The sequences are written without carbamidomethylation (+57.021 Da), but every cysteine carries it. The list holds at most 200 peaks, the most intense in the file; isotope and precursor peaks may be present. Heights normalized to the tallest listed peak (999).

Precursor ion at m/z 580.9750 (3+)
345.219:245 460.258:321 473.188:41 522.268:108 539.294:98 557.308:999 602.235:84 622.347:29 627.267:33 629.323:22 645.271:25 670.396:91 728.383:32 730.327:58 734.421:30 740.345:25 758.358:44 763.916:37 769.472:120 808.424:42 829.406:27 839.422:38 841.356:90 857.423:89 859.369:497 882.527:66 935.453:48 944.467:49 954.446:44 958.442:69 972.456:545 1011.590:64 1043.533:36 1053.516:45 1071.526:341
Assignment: DVEEEKEIVLPN[Deamidated]GIR
How sure: 0.98
Other contenders: n/a
Modifications: deamidation on N12
Chemical formula: C75H125N19O28
Mass error: +5.2 ppm
Explained intensity: 83%
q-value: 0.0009
Measured neutral mass: 1739.903 Da
Stretches of unproven order: D1-V2, G13-R15
Labelled peaks: y3 = 345.219 | y4 = 460.258 | y5 = 557.308 | y6 = 670.396 | y7 = 769.472 | y8 = 882.527 | y9 = 1011.590 | y13++ = 763.916 | b4 = 473.188 | b5 = 602.235 | b6 = 730.327 | b7 = 859.369 | b8 = 972.456 | b9 = 1071.526 | b7-H2O = 841.356 | b8-H2O = 954.446 | b9-H2O = 1053.516 | a8 = 944.467 | a9 = 1043.533

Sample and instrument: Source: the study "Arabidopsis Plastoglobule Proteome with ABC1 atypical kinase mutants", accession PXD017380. Taxon: Arabidopsis thaliana. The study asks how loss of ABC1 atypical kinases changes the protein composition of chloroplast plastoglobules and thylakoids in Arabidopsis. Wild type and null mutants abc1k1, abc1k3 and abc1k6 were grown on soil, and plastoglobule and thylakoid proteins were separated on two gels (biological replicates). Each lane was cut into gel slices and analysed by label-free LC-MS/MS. Recorded for this sample: strain: Col-0; time: 2.5 weeks growth; medium: soil, 16 hour photoperiod. Enzyme: trypsin. The instrument in this experiment was Q Exactive.